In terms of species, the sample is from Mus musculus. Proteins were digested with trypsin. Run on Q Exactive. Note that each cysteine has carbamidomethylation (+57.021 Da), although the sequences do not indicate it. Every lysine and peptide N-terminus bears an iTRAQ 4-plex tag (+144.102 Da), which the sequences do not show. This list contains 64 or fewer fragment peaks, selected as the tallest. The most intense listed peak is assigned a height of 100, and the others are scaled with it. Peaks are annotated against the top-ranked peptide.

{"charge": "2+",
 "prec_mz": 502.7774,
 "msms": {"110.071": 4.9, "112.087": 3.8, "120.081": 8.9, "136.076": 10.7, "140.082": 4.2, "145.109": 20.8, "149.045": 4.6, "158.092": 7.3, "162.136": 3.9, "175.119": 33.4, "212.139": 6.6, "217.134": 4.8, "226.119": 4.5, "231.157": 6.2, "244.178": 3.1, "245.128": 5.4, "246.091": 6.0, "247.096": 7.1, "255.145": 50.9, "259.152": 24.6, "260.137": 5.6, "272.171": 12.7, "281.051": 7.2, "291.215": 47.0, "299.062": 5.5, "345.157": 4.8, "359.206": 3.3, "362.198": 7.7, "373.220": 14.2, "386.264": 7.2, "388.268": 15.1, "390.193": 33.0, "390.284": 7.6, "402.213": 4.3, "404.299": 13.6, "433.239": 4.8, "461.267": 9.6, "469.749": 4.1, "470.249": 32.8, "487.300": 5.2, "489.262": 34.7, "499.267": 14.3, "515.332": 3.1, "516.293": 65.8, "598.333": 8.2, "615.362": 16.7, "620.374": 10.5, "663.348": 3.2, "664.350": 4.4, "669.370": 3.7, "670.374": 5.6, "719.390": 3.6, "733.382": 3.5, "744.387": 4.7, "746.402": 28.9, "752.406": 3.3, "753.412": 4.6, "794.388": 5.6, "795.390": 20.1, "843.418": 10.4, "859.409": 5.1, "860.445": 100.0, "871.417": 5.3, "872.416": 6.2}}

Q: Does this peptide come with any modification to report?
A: No reportable modification.

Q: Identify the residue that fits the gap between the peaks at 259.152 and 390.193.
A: gap=131.041; residue=methionine (M); residue mass=131.040

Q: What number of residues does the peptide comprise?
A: Its length is 7 residues.

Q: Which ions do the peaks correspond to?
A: y1 +R 175.119, y2 +P 272.171, y4 +PF 516.293, y5 +V 615.362, y6 +M 746.402, b1 +N 259.152, b2 +M 390.193, b3 +V 489.262, b5 +PF 733.382, y1-NH3 158.092, y2-NH3 255.145, y3-NH3 402.213, y4-NH3 499.267, y5-NH3 598.333, a1 231.157, a2 362.198, a3 461.267, internal-PF-CO 217.134, internal-PF 245.128, imm. R-NH3 112.087, imm. F 120.081, tag ion 145.109

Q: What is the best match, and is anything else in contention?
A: NMVPFPR, probability 95%

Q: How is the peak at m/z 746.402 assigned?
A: At m/z 746.402 the ion is y6, which denotes the last 6 residues (MVPFPR), charge 1+.

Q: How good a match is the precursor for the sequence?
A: Theory gives m/z 502.7770; the error is then +0.7 ppm.